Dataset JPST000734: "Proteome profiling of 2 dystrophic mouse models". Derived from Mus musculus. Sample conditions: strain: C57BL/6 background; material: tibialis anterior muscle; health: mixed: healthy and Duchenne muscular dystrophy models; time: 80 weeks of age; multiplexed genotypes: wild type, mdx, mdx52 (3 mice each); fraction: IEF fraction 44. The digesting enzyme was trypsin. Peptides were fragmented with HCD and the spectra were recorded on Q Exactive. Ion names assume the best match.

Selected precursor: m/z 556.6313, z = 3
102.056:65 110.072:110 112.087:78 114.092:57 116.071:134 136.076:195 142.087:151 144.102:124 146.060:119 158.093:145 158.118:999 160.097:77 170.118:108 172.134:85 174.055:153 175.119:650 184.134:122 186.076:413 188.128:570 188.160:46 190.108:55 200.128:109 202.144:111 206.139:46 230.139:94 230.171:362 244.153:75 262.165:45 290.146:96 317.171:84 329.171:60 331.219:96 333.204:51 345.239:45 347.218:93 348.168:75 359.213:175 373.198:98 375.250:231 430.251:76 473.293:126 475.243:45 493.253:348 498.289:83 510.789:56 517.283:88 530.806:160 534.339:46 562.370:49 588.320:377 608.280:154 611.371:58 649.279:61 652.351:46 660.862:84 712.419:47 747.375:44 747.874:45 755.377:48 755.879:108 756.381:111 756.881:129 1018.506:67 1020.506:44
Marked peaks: 175.119 -> y1 | 493.253 -> y3 | 608.280 -> y4 | 359.213 -> b1 | 430.251 -> b2 | 517.283 -> b3 | 588.320 -> b4 | 473.293 -> b5 2+ | 530.806 -> b6 2+ | 652.351 -> b8 2+ | 158.093 -> y1-NH3 | 348.168 -> y2-NH3 | 475.243 -> y3-H2O | 331.219 -> a1 | 102.056 -> imm E | 112.087 -> imm R-NH3 | 230.171 -> tag ion
First choice: (+229.16)-EASAK(+229.16)DDQW(+3.99)R, 90%
PTMs: a TMT 6/10/11-plex tag on the N-terminus, a TMT 6/10/11-plex tag on K5 and oxidation to kynurenine on W9
Chemical formula: C65[13C]8H116N18[15N]2O24
Monoisotopic mass: 1666.8680 Da
Matched intensity: 34%
Bonds covered: 9 of 9
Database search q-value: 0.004
Taxon: Mus musculus
Measured neutral mass: 1666.872 Da